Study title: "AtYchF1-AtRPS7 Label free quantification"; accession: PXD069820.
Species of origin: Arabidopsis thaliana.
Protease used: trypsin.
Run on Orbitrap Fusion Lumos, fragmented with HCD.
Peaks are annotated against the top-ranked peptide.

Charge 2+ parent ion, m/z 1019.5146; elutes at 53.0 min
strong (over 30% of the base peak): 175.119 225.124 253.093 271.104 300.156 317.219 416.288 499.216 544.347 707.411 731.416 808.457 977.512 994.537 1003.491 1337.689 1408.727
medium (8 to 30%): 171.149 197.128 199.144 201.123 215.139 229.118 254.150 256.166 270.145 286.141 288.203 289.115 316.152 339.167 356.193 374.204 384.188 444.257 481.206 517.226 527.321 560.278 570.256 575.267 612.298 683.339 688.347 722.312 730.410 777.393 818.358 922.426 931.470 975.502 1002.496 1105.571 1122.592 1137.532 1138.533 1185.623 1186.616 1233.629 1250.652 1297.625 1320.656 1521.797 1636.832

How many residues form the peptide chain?
Number of residues: 19.

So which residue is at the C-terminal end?
Residue: lysine (K).

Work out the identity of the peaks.
317.219 y3 | 416.288 y4 | 544.347 y5 | 707.411 y6 | 808.457 y7 | 994.537 y8 | 1122.592 y9 | 1250.652 y10 | 1337.689 y11 | 1408.727 y12 | 1521.797 y13 | 1636.832 y14 | 289.115 b4 | 517.226 b6 | 527.321 y5-NH3 | 977.512 y8-NH3 | 1105.571 y9-NH3 | 1233.629 y10-NH3 | 1320.656 y11-NH3 | 271.104 b4-H2O | 384.188 b5-H2O | 499.216 b6-H2O | 612.298 b7-H2O | 683.339 b8-H2O | 201.123 SI internal | 229.118 ID internal | 300.156 DLA internal | 316.152 SID internal

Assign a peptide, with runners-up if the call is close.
{"GGSSIDLASQQWTYQVGLK": 0.99}

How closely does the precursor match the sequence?
m/z (calc) = 1019.5156; error = -1.0 ppm.

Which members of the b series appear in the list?
b4 and b6.